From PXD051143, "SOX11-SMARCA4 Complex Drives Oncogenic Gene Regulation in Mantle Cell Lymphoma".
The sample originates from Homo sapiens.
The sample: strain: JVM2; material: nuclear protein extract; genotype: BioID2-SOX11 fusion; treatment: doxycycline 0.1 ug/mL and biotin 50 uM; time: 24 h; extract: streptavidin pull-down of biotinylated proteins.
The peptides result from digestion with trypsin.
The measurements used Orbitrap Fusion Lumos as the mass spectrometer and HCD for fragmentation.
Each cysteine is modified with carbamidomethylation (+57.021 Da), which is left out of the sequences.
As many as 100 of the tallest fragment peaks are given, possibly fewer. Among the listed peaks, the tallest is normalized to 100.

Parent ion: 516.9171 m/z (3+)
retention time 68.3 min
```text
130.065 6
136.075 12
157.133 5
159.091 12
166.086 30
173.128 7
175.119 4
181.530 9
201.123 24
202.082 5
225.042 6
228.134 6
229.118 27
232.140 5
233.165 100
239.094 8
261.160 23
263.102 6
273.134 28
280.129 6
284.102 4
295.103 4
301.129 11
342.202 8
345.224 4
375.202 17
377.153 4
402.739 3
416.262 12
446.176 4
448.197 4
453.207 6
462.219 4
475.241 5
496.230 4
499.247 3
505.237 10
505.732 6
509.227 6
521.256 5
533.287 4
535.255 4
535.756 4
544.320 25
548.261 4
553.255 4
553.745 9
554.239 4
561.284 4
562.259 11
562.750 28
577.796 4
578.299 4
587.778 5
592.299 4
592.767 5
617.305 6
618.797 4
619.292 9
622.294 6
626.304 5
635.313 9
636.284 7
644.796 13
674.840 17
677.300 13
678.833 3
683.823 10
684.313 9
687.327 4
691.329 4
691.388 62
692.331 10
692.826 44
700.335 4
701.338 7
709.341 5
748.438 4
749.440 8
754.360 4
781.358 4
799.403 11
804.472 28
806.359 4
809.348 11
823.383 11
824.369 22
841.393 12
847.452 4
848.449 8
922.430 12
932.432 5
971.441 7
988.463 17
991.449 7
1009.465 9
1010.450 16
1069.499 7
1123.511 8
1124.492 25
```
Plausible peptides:
1. FINWFSHHLSNF - firm, 99%
Intensity explained: 40% | Bonds covered: 10 of 11 | Protein: Nuclear cap-binding protein subunit 1 (NCBP1, Q09161) | Cleavage: one end was not made by the enzyme
Ions assigned:
imm W: 159.091
y1: 166.086
a2: 233.165
b2: 261.160
y2-17: 263.102
y2: 280.129
b3: 375.202
int NWF: 448.197
int SHHL: 475.241
int FSHH: 509.227
a4: 533.287
b8(2+): 535.255
b8(2+)+i: 535.756
b4: 561.284
y9(2+): 587.778
y5: 617.305
b10-18(2+): 626.304
b10(2+): 635.313
y10-17(2+): 636.284
y10(2+): 644.796
b11-17(2+): 683.823
b5-17: 691.329
b11(2+): 692.331
y11-17(2+): 692.826
y11(2+): 701.338
y6: 754.360
y7-18: 823.383
y7-17: 824.369
y7: 841.393
y8-17: 971.441
y8: 988.463
b8: 1069.499